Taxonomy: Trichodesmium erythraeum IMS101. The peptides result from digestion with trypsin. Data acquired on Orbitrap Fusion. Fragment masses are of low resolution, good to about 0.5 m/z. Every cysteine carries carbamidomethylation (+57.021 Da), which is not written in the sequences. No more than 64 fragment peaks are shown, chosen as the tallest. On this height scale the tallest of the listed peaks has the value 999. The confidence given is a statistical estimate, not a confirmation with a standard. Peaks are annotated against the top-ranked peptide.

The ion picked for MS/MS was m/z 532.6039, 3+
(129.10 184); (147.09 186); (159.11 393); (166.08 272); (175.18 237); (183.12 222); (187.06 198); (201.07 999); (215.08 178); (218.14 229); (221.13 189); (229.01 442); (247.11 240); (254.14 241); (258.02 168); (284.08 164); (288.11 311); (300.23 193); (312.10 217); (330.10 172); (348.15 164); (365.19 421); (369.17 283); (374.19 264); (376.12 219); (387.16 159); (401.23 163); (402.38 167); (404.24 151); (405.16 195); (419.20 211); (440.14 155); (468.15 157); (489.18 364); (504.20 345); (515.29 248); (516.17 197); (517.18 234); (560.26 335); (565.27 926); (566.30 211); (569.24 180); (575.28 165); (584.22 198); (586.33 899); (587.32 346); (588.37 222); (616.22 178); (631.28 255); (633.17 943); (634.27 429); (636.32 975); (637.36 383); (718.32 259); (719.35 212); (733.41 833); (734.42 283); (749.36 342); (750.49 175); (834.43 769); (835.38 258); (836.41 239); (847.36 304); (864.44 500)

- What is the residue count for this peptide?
  The peptide has 14 residues.

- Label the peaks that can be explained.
  147.09: y1+ +K; 218.14: y2+ +A; 365.19: y3+ +F; 183.12: y3++; 565.27: y5+ +SL; 636.32: y6+ +A; 749.36: y7+ +I; 864.44: y8+ +D; 247.11: b2+ +VM(ox); 376.12: b3+ +E; 504.20: b4+ +Q; 633.17: b5+ +E; 847.36: b7+ +VD; 129.10: y1-H2O+; 229.01: b2-H2O+; 348.15: a3+ or y3-NH3+; 616.22: b11++ or b5-NH3+; 566.30: y5+ iso1; 634.27: b5+ iso1; 637.36: y6+ iso1; 750.49: y7+ iso1

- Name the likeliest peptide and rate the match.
  - VM(ox)EQEVDIASLFAK, probability 99%

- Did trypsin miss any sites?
  The peptide contains none.

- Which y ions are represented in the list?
  y1, y2, y3, y5, y6, y7 and y8.